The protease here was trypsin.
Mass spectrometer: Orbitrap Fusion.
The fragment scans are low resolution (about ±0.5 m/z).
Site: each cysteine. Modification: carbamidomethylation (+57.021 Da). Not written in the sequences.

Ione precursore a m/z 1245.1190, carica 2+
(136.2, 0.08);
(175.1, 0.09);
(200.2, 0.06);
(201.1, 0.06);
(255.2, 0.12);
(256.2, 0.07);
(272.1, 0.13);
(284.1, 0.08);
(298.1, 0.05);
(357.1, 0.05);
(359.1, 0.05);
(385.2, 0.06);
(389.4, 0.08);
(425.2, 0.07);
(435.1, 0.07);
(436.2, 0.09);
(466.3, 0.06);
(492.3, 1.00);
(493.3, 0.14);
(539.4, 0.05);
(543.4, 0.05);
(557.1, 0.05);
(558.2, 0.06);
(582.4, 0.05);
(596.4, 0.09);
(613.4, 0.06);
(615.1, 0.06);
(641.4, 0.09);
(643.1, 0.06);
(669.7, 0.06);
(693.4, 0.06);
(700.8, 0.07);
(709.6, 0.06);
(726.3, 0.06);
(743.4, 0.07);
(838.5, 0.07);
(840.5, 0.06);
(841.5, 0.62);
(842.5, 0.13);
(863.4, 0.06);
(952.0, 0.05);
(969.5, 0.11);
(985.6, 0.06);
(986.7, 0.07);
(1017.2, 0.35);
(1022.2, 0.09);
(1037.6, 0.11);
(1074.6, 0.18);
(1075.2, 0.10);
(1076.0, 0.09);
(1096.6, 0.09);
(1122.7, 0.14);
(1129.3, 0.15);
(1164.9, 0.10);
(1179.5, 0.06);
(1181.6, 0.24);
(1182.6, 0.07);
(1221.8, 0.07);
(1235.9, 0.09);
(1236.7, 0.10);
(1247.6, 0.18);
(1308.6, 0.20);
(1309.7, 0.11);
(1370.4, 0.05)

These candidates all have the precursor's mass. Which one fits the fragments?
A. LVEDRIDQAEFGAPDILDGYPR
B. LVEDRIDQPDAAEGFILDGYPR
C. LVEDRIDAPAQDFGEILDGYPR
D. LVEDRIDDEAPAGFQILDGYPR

Answer: B (LVEDRIDQPDAAEGFILDGYPR).

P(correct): 99%
Ions assigned: [(136.2, "imm Y"), (175.1, "y_1"), (255.2, "y_2-17"), (272.1, "y_2"), (435.1, "y_3"), (492.3, "y_4"), (493.3, "y_4+i"), (596.4, "b_5-17"), (613.4, "b_5"), (709.6, "b_6-17"), (726.3, "b_6"), (841.5, "b_7"), (842.5, "b_7+i"), (969.5, "b_8"), (1017.2, "y_18(2+)"), (1037.6, "y_9"), (1074.6, "y_19(2+)"), (1181.6, "b_10"), (1182.6, "b_10+i"), (1235.9, "prec-18(2+)"), (1308.6, "y_12"), (1309.7, "y_12+i")]